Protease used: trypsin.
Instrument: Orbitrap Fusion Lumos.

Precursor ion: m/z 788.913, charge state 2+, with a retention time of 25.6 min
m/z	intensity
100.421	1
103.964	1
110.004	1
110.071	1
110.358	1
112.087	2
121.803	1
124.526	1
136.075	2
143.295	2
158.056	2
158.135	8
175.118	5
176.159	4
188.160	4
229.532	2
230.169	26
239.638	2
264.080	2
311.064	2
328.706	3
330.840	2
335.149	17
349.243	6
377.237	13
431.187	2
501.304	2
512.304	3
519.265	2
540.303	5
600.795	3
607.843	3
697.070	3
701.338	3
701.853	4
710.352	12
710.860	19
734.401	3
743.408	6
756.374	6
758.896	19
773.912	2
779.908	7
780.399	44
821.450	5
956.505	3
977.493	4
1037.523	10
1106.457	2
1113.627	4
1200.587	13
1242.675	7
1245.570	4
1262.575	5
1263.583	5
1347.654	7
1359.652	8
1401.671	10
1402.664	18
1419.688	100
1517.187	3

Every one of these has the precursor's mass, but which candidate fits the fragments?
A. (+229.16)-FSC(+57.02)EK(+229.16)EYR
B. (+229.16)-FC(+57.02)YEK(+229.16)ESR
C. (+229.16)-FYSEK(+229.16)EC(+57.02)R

Option C. How many b and y ions match? 5 for A, 5 for B and 13 for C.

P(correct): 0.99
Peak labels: 112.087: imm. R-NH3 | 136.075: imm. Y | 175.118: y1 | 230.169: intact tag | 335.149: y2 | 349.243: a1 | 377.237: b1 | 512.304: a2 | 519.265: y6^2+ | 540.303: b2 | 600.795: y7^2+ | 701.853: b7^2+ | 756.374: b4 | 779.908: precursor-H2O^2+ | 780.399: precursor-NH3^2+ | 821.450: y4 | 1037.523: y6 | 1113.627: b5 | 1200.587: y7 | 1242.675: b6